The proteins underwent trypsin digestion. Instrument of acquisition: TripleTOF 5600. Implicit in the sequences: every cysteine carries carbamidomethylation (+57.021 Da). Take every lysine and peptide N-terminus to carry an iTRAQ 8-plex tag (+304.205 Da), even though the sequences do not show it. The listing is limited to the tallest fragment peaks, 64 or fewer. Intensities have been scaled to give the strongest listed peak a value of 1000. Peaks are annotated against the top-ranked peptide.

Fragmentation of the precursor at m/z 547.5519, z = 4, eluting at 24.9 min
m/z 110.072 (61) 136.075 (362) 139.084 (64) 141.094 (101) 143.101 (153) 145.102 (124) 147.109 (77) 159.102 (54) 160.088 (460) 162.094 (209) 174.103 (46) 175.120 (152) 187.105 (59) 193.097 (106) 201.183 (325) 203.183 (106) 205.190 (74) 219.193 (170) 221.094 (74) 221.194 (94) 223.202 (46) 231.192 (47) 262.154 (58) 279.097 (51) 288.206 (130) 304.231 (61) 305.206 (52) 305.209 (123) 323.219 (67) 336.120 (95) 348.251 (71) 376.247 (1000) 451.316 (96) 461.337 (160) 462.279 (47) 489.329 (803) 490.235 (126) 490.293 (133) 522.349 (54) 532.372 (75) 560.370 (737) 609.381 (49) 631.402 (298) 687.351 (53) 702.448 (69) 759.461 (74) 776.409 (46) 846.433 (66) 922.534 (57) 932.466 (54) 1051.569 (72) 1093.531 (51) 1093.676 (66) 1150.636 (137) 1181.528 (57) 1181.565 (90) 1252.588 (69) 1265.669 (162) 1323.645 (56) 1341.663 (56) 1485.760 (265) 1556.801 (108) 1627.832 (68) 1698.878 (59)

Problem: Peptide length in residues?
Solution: 15 residues long.

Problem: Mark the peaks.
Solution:
Y immonium	136.075
y1	175.120
y2	262.154
internal YD	279.097
internal GYD	336.120
a1	348.251
b1	376.247
a2	461.337
b2	489.329
y4	490.235
a3	532.372
b3	560.370
b4	631.402
b5	702.448
b6	759.461
b7	922.534
y6	1051.569
y7	1150.636
b10	1265.669
y10	1485.760
y11	1556.801
y12	1627.832
y13	1698.878

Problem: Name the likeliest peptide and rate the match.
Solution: ALAAAGYDVEKNNSR (99%)

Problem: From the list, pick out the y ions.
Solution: y1, y2, y4, y6, y7, y10, y11, y12 and y13.

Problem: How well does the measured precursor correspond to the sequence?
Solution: The error is -5.5 ppm, given a calculated m/z of 547.5549.

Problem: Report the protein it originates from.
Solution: Histone H1.2 (H1-2, P15864), residues 65 to 79; it is shared, with other genes numbering 4.